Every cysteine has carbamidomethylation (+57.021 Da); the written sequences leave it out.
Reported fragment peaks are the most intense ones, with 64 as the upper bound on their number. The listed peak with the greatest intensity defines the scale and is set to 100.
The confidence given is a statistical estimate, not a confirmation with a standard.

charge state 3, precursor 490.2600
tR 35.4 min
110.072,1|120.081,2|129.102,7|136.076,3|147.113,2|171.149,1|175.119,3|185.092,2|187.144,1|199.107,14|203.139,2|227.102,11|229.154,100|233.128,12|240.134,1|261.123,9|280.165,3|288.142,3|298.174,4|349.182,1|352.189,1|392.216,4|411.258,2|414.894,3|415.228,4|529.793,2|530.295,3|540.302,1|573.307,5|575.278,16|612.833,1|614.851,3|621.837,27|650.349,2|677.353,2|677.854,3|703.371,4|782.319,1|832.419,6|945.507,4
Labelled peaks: y1 (175.119), y3 (349.182), y5 (575.278), y5++ (288.142), y6 (703.371), y6++ (352.189), y7 (832.419), y8 (945.507), y9++ (529.793), y10++ (573.307), y11++ (621.837), y11+++ (414.894), b2 (227.102), y11-H2O++ (612.833), y12-H2O++ (677.353), a2 (199.107), internal-PSL-H2O (280.165), internal-PSL (298.174), internal-PSLL (411.258), internal-PSLLE (540.302), y11+++ M+1 (415.228), y9++ M+1 (530.295), y12-H2O++ M+1 (677.854)
First choice: PEPSLLEKPESSR
Conf.: 0.99
Mods: none
Chemical formula: C63H105N17O23
Precursor mass error: +0.8 ppm
Share of listed intensity explained: 45%
Protein: E3 ubiquitin-protein ligase PHF7 (PHF7, Q9BWX1)
Position in protein: 347-359
Organism: Homo sapiens
Residues the ladder does not order: P1-E2, P9-E10

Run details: Species of origin: Homo sapiens. Fragmentation was carried out by HCD.